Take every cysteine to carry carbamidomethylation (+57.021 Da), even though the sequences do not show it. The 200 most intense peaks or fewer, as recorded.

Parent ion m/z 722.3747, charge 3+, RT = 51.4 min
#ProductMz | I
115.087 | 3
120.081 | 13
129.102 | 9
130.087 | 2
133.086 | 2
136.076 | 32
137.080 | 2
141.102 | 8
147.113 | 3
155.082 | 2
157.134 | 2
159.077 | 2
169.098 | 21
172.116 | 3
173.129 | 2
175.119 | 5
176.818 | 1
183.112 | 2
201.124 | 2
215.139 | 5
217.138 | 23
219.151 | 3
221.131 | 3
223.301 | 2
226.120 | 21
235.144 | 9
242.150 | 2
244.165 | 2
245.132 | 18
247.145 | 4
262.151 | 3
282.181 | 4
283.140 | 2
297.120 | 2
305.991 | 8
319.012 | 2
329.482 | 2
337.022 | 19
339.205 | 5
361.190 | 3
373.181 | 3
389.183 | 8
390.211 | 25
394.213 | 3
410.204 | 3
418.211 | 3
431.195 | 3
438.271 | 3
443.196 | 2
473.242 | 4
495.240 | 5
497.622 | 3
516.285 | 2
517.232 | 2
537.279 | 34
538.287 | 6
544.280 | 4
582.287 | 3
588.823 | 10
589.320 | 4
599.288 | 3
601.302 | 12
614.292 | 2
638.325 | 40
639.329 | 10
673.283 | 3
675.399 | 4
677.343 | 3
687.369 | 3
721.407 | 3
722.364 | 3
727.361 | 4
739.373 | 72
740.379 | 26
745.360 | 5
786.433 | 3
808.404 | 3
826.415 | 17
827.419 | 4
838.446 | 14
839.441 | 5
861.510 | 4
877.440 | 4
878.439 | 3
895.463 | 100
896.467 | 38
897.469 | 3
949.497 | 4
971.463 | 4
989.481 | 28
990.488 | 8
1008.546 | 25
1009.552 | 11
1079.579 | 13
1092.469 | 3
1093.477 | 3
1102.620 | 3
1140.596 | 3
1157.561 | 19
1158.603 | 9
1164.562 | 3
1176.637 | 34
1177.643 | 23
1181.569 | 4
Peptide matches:
  MLLDAGPQYPAIGVTTFGASR (confidence 99%)
Monoisotopic mass: 2164.0987 Da
Mass error: +1.7 ppm
Share of listed intensity explained: 80%
Bonds covered: 16 of 20
Protein match: Zinc finger protein ZIC 1 (ZIC1, Q15915)
Protein positions: 1-21
Measured neutral mass: 2164.102 Da
Residues the ladder does not order: M1-L2, L3-D4, P7-Q8, G18-A19
Interpreted peaks:
175.119  y1
262.151  y2
390.211  y4
537.279  y5
638.325  y6
739.373  y7
838.446  y8
895.463  y9
1008.546  y10
1079.579  y11
1176.637  y12
588.823  y12++
245.132  b2
473.242  b4
544.280  b5
601.302  b6
826.415  b8
989.481  b9
1157.561  b11
373.181  y4-NH3
361.190  y7-H2O++
808.404  b8-H2O
971.463  b9-H2O
217.138  a2
516.285  a5
141.102  PA-CO internal
155.082  GP internal
159.077  AS internal
169.098  PA internal
173.129  VT-CO internal
183.112  VT-H2O internal
201.124  VT internal
226.120  PQ internal
242.150  AIG internal
282.181  PAI internal
283.140  GPQ internal
339.205  PAIG internal
389.183  PQY internal
438.271  PAIGV internal
120.081  F immonium
136.076  Y immonium
137.080  Y immonium M+1
538.287  y5 M+1
589.320  y12++ M+1
639.329  y6 M+1
740.379  y7 M+1
827.419  b8 M+1
896.467  y9 M+1
897.469  y9 M+2
990.488  b9 M+1
1009.552  y10 M+1
1177.643  y12 M+1

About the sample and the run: organism=Homo sapiens. Digestion protease: trypsin. Fragmentation | HCD.